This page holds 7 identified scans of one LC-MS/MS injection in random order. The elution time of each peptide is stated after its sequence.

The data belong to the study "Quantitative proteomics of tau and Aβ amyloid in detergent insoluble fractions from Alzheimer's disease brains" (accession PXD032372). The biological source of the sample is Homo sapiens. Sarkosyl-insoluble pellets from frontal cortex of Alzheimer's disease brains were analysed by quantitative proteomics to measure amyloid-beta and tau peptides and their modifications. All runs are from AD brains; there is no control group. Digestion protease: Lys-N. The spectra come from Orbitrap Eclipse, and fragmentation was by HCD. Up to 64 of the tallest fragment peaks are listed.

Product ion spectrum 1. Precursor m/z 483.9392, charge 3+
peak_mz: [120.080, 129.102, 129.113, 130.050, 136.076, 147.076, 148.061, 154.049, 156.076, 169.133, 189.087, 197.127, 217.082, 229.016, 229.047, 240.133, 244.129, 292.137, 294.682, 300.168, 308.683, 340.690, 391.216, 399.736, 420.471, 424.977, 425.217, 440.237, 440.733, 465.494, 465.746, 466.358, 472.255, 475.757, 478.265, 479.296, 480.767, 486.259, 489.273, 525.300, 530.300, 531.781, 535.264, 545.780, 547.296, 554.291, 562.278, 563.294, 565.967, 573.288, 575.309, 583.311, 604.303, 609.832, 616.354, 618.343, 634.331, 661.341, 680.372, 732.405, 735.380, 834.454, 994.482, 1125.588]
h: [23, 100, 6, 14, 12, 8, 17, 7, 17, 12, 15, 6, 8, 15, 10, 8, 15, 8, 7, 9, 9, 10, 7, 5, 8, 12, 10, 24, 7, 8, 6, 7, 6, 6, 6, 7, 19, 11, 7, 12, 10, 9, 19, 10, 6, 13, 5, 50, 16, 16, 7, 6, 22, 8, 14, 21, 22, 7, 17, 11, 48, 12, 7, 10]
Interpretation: KPVPGHVTVSIC[Carbamidomethyl]R [confident]
What each peak is:
129.113: R immonium
292.137: int PGH
300.168: b6-NH3++
308.683: b6++
399.736: b8-H2O++
478.265: precursor-NH3+++
479.296: b5+
486.259: y8++
535.264: y4+
554.291: y10-H2O++
563.294: y10++
616.354: b6+
634.331: y5+
735.380: y6+
834.454: y7+
1125.588: y10+
Recorded at 32.1 min

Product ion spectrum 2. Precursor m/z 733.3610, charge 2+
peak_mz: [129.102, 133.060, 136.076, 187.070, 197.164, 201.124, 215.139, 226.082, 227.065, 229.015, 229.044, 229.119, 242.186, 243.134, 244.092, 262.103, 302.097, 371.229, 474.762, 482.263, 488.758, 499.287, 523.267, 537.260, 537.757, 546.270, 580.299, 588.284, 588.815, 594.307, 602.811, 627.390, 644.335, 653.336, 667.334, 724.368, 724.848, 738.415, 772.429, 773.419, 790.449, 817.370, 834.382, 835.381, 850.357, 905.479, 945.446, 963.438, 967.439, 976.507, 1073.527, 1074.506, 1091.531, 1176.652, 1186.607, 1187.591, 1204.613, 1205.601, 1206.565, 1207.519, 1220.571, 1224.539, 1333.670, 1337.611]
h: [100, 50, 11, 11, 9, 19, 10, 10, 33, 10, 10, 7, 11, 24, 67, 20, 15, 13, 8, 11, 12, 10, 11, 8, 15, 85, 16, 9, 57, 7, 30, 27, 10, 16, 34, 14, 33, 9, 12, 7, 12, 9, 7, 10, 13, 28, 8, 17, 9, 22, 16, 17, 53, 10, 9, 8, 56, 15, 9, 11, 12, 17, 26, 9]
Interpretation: KIEQKYDADLEN [confident]
What each peak is:
133.060: y1+
136.076: Y immonium
187.070: int DA
201.124: int DL-CO
215.139: int IE-CO
229.119: int DL
242.186: b2+
243.134: int IE
244.092: y2-H2O+
262.103: y2+
302.097: int DAD
371.229: b3+
482.263: b4-NH3+
488.758: b8++
499.287: b4+
537.260: b9-H2O++
537.757: b9-NH3++
546.270: b9++
594.307: b10-NH3++
602.811: b10++
627.390: b5+
667.334: b11++
724.848: precursor-NH3++
772.429: b6-H2O+
773.419: b6-NH3+
790.449: b6+
905.479: b7+
967.439: y8+
976.507: b8+
1073.527: b9-H2O+
1074.506: b9-NH3+
1091.531: b9+
1186.607: b10-H2O+
1187.591: b10-NH3+
1204.613: b10+
1207.519: y10-NH3+
1224.539: y10+
1333.670: b11+
1337.611: y11+
Recorded at 32.3 min

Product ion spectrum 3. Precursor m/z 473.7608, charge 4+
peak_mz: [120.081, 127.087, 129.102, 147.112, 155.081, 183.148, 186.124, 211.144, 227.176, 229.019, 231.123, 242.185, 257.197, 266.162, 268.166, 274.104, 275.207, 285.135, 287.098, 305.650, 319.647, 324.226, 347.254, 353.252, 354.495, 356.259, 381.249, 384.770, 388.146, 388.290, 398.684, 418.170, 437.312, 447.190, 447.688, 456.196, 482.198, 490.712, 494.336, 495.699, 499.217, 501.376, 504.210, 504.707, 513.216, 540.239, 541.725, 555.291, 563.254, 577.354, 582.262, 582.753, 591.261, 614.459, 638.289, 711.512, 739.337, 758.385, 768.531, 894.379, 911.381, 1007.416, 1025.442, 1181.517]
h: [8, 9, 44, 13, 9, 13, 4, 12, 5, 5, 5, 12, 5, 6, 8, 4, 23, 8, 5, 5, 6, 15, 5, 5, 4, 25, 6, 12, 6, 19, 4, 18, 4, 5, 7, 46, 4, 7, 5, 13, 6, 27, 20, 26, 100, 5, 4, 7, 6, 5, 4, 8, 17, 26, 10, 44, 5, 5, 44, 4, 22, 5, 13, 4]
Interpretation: KHNEETGDNVGPLIIKK [confident]
What each peak is:
127.087: int GP-CO
129.102: y1-H2O+
147.112: y1+
155.081: int GP
183.148: int PL-CO
211.144: int PL
227.176: int LI
242.185: int IK
257.197: y2-H2O+
266.162: b2+
268.166: int GPL
274.104: int TGD
275.207: y2+
287.098: int GDN
319.647: b5++
324.226: int PLI
356.259: y6++
381.249: int GPLI
384.770: y7++
388.146: int TGDN
388.290: y3+
398.684: b7++
437.312: int PLII
447.190: b8-H2O++
447.688: b8-NH3++
456.196: b8++
501.376: y4+
504.210: b9-H2O++
504.707: b9-NH3++
513.216: b9++
577.354: y11++
582.262: b11-H2O++
582.753: b11-NH3++
591.261: b11++
614.459: y5+
638.289: b5+
711.512: y6+
739.337: b6+
768.531: y7+
911.381: b8+
1007.416: b9-H2O+
1181.517: b11+
Recorded at 32.6 min

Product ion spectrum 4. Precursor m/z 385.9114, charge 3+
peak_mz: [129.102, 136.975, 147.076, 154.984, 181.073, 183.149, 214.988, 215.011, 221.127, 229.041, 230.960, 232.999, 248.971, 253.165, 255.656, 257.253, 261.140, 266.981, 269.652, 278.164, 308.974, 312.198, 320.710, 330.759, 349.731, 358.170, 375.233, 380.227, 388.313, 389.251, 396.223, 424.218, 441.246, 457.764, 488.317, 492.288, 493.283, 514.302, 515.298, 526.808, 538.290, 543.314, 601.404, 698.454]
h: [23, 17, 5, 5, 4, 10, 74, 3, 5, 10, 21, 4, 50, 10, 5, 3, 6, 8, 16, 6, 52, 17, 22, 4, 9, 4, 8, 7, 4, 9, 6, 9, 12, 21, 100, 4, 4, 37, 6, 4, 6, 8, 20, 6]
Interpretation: KKSNPIIRTV [confident]
What each peak is:
129.102: b2++
221.127: b4-NH3++
269.652: b5-NH3++
278.164: b5++
349.731: y6++
375.233: y3+
441.246: b4-NH3+
488.317: y4+
601.404: y5+
698.454: y6+
Recorded at 23.3 min

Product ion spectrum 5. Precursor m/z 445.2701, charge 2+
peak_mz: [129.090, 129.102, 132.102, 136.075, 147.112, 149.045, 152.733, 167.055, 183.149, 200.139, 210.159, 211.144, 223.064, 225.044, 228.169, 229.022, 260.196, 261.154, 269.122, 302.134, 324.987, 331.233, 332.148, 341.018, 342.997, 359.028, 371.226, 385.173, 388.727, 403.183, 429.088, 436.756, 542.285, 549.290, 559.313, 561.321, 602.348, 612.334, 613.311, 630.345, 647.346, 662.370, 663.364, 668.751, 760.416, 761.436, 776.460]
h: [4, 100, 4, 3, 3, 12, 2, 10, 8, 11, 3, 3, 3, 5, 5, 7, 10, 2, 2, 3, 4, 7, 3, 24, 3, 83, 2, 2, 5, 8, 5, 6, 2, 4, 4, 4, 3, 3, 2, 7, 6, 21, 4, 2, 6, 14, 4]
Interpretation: KVTTEAKL [confident]
What each peak is:
132.102: y1+
210.159: b2-H2O+
211.144: b2-NH3+
228.169: b2+
260.196: y2+
302.134: int TEA
331.233: y3+
403.183: int TTEA
436.756: precursor-NH3++
542.285: b5-NH3+
559.313: b5+
561.321: y5+
602.348: a6+
612.334: b6-H2O+
613.311: b6-NH3+
630.345: b6+
662.370: y6+
761.436: y7+
Recorded at 21.5 min

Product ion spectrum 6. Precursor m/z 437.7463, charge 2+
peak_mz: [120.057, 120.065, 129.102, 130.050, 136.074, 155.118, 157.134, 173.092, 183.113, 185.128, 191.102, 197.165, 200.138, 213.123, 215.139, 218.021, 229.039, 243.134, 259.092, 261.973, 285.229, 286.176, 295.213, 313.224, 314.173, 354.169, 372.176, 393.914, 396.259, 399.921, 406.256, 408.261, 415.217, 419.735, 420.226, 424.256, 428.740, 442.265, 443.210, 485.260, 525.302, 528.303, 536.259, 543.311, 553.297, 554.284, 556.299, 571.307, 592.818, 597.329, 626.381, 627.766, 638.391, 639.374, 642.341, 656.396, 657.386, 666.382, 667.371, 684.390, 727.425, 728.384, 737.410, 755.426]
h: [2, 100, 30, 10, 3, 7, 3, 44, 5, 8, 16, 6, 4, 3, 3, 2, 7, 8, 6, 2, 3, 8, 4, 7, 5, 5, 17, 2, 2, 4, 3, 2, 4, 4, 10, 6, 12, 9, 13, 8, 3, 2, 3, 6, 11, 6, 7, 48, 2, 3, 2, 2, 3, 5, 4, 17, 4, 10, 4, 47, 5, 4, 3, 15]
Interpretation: KALEELAT [confident]
What each peak is:
120.065: y1+
157.134: int AL-CO
173.092: y2-H2O+
183.113: b2-NH3+
185.128: int AL
191.102: y2+
200.138: b2+
213.123: b4-NH3++
215.139: int LE-CO
243.134: int LE
259.092: int EE
285.229: a3+
286.176: y3-H2O+
295.213: b3-H2O+
313.224: b3+
314.173: int ALE
372.176: int LEE
415.217: y4-H2O+
424.256: b4-H2O+
428.740: precursor-H2O++
442.265: b4+
443.210: int ALEE
485.260: int LEEL
543.311: a5+
553.297: b5-H2O+
554.284: b5-NH3+
571.307: b5+
656.396: a6+
666.382: b6-H2O+
667.371: b6-NH3+
684.390: b6+
728.384: y7-H2O+
737.410: b7-H2O+
755.426: b7+
Recorded at 38.0 min

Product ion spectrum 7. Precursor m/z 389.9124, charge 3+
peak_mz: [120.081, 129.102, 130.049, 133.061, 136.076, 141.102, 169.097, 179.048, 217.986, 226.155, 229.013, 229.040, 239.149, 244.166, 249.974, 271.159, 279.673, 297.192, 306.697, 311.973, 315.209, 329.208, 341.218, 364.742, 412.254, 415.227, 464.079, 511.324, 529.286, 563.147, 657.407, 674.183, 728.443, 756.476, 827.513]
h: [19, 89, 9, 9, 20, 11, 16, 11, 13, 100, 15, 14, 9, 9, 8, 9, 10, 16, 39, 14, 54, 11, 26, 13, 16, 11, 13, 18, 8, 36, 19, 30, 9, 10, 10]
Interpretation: KKFGPVVAPKP [confident]
What each peak is:
120.081: F immonium
129.102: b2++
226.155: y2-H2O+
244.166: y2+
271.159: b5-NH3++
279.673: b5++
297.192: int APK
329.208: b6++
341.218: y3+
412.254: y4+
511.324: y5+
657.407: b6+
756.476: b7+
827.513: b8+
Recorded at 29.5 min